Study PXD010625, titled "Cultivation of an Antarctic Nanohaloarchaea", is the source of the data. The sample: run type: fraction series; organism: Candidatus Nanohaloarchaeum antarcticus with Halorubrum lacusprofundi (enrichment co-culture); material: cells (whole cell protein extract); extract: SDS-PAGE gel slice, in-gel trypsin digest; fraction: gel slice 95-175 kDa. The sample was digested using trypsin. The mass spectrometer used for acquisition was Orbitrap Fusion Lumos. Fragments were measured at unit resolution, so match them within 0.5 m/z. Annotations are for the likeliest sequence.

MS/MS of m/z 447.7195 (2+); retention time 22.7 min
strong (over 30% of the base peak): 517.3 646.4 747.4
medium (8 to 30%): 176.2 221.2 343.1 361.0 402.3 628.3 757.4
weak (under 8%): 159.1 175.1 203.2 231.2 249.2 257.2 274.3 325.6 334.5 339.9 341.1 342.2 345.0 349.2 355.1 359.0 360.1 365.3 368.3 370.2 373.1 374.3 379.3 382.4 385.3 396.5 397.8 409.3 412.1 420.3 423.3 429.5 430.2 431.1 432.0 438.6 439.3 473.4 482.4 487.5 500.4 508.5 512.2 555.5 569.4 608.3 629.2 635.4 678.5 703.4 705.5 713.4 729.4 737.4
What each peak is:
- 175.1: y1 +R
- 274.3: y2 +V
- 402.3: y3 +Q
- 517.3: y4 +D
- 646.4: y5 +E
- 747.4: y6 +T
- 249.2: b2 +FT
- 385.3: y3-NH3
- 500.4: y4-NH3
- 628.3: y5-H2O
- 729.4: y6-H2O
- 231.2: b2-H2O
- 703.4: b6-NH3
- 221.2: a2
- 629.2: y5-H2O 13C
Rank 1: FTEDQVR
Conf.: very strong, 99%
Intensity explained: 59%
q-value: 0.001
Measured neutral mass: 893.424 Da